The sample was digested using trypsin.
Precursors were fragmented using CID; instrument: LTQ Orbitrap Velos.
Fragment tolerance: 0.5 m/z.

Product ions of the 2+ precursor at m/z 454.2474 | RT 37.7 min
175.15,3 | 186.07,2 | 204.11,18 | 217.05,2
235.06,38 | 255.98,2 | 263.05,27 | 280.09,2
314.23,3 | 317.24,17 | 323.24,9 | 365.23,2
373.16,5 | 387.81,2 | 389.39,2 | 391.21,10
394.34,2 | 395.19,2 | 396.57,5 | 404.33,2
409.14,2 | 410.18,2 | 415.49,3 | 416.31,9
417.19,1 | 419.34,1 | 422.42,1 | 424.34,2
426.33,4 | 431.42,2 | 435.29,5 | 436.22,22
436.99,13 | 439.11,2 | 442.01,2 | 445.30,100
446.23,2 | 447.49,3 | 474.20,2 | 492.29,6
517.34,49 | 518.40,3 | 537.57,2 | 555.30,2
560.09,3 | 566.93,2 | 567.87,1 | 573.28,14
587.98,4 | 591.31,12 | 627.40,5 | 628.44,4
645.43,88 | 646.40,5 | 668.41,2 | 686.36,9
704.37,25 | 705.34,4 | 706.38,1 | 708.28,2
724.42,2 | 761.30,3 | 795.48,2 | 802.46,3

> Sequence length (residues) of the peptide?
8 amino acid residues.

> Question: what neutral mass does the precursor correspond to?
Neutral mass: 906.480 Da; formula: (m/z − 1.00728) × 2.

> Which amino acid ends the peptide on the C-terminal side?
Lysine, i.e. K.

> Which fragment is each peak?
204.11 y2+; 235.06 a2+; 263.05 b2+; 317.24 y3+; 323.24 y6++; 373.16 b3-H2O+; 391.21 b3+; 416.31 y4+; 417.19 y4+ isotope; 445.30 precursor-H2O++; 474.20 b4-H2O+; 492.29 b4+; 517.34 y5+; 518.40 y5+ isotope; 573.28 b5-H2O+; 591.31 b5+; 627.40 y6-H2O+; 645.43 y6+; 646.40 y6+ isotope; 686.36 b6-H2O+; 704.37 b6+; 705.34 b6+ isotope; 761.30 b7+

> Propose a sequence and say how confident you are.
{"DFQTVIGK": "confident"}